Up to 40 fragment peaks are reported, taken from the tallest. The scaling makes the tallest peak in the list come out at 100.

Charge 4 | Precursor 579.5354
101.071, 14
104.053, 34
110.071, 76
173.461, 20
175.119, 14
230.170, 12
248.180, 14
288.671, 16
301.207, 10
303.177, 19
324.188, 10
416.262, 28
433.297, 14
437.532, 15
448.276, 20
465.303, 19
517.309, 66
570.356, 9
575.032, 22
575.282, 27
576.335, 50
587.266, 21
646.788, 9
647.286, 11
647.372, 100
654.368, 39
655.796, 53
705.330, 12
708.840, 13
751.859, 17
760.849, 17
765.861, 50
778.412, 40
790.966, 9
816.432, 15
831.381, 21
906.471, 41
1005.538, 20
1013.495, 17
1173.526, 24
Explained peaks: y1 +R 175.12 | y3 +GA 303.18 | y4 +L 416.26 | y5 +T 517.31 | y6 +H 654.37 | y9 +NNM 1013.50 | y10 +C[+57.0215] 1173.53 | y10^2+ 587.27 | y11^2+ +H 655.80 | y11^3+ 437.53 | y12^2+ +V 705.33 | b1 +[+229.1629]-A 301.21 | b2 +F 448.28 | b3 +Q 576.34 | b4 +A 647.37 | b5 +M 778.41 | b6 +Q 906.47 | b7 +V 1005.54 | b10^2+ +HC[+57.0215]N 708.84 | b11^2+ +N 765.86 | b12^2+ +M 831.38 | y11-H2O^2+ 646.79 | y11-NH3^2+ 647.29 | y13-NH3^2+ 760.85 | precursor-H2O^4+ 575.03 | precursor-NH3^4+ 575.28 | imm(Q) 101.07 | imm(M) 104.05 | imm(H) 110.07 | intact tag 230.17
Possible identities: {"[+229.1629]-AFQAMQVHC[+57.0215]NNMHTLGAR": "99%"}
Molecular formula: C94[13C]4H156N31[15N]O27S3
Calculated mass: 2314.1084 Da
Precursor error: +1.8 ppm
Share of listed intensity explained: 86%
Backbone bonds with an ion: 16 of 17
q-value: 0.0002
Protein: Epithelial discoidin domain-containing receptor 1 (DDR1, Q08345)
Measured neutral mass: 2314.112 Da
Order not shown by the fragments: G16-A17

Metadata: Source organism: Homo sapiens. Recorded for this sample: material: sperm from semen; clinical group: normal. The digest was prepared with trypsin. Peptides were fragmented with HCD and the spectra were recorded on Orbitrap Fusion.